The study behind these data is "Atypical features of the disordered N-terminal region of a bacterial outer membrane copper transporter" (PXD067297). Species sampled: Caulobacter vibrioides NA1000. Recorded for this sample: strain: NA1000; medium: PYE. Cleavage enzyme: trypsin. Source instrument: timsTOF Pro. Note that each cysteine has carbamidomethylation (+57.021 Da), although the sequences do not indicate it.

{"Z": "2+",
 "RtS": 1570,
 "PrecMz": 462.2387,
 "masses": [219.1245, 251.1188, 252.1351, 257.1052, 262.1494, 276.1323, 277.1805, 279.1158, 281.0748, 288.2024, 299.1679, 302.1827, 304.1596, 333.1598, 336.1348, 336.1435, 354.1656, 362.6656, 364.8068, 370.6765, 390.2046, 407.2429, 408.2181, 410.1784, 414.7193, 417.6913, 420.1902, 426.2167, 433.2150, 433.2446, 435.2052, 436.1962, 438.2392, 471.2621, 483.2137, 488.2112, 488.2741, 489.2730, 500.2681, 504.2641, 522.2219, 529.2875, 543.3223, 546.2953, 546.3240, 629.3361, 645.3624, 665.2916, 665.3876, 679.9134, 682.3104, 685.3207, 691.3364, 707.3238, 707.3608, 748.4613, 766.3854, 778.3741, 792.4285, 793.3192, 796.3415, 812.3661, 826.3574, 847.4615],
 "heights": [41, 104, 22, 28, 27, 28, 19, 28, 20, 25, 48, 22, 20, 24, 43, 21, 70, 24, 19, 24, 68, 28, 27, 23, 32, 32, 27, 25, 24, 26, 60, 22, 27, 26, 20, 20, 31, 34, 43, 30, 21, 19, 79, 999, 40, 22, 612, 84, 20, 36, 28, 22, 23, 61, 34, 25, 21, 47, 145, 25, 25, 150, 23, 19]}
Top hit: MFVGVGASR (99%)
Elemental formula: C40H66N12O11S
Error: -7.2 ppm
Explained intensity: 54%
Protein's organism: Caulobacter vibrioides
Neutral mass: 922.463 Da
Cleavage: one end was not made by the enzyme
Order not fixed by the main ion series: G6-A7, S8-R9
Ion assignments:
251.12 → a2
262.15 → y2
279.12 → b2
390.20 → y4
435.21 → b4
471.26 → y5-H2O
489.27 → y5
546.30 → y6
645.36 → y7
792.43 → y8